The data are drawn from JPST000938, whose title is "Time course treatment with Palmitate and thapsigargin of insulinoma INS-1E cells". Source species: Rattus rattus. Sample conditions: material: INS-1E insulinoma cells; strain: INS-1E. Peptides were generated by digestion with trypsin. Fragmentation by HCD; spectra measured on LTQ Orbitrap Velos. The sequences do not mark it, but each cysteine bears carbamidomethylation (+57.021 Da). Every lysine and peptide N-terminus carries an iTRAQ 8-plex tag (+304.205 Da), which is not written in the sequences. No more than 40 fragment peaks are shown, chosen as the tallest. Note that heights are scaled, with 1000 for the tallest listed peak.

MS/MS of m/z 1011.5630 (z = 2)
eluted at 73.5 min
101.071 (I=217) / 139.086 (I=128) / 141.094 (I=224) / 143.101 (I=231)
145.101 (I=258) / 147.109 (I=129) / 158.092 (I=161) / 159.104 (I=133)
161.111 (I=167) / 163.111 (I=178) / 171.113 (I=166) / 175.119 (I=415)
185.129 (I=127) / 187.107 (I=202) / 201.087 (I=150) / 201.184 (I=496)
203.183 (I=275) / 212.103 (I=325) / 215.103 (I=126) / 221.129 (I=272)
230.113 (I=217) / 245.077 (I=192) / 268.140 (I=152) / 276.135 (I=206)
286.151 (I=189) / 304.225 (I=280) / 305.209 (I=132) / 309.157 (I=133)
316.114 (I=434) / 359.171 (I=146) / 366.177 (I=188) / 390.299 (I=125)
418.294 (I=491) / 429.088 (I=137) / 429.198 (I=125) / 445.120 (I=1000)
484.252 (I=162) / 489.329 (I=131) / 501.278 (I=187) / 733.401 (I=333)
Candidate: LAEDVVTFQTLPTQR - very likely
Mods: only the fixed ones
Formula: C83[13C]7H148N23[15N]O28
Backbone bonds with an ion: 5 of 14
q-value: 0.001
Neutral mass: 2021.111 Da
Residues the ladder does not order: E3-D4, V5-L11, P12-Q14
Assignments: imm Q 101.071; y(1)-NH3 158.092; y(1) 175.119; y(2)-NH3 286.151; whole tag 305.209; int. AED 316.114; a(1) 390.299; b(1) 418.294; y(4)-NH3 484.252; b(2) 489.329; y(4) 501.278; b(4) 733.401